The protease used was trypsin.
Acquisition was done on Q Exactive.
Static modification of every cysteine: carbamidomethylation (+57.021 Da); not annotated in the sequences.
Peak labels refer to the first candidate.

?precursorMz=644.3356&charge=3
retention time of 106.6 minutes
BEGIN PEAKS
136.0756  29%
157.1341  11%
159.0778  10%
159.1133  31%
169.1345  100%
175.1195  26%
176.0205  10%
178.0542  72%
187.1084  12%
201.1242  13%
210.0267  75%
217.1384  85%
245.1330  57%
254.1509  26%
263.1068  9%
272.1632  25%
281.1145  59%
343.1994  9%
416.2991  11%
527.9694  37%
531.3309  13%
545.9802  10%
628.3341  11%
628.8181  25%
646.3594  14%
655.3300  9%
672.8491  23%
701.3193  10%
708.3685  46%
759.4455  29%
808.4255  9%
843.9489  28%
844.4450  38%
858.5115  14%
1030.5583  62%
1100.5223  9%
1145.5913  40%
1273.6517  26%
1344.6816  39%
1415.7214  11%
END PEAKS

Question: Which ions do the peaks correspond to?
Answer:
175.1195  y1 +R
416.2991  y3 +KL
531.3309  y4 +D
646.3594  y5 +D
759.4455  y6 +I
858.5115  y7 +V
1030.5583  y9 +GD
1145.5913  y10 +D
1273.6517  y11 +Q
1344.6816  y12 +A
672.8491  y12²⁺
1415.7214  y13 +A
708.3685  y13²⁺
808.4255  y15²⁺ +SL
843.9489  y16²⁺ +A
245.1330  b2 +LM
628.3341  y11-H2O²⁺
628.8181  y11-NH3²⁺
217.1384  a2
159.0778  int(AS)
201.1242  int(SL)
254.1509  int(ASL-H2O)
272.1632  int(ASL)
343.1994  int(ASLA)
844.4450  y16²⁺ iso1

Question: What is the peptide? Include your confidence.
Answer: LMASLAAQDGDVIDDKLR
ID confidence: confident, 99%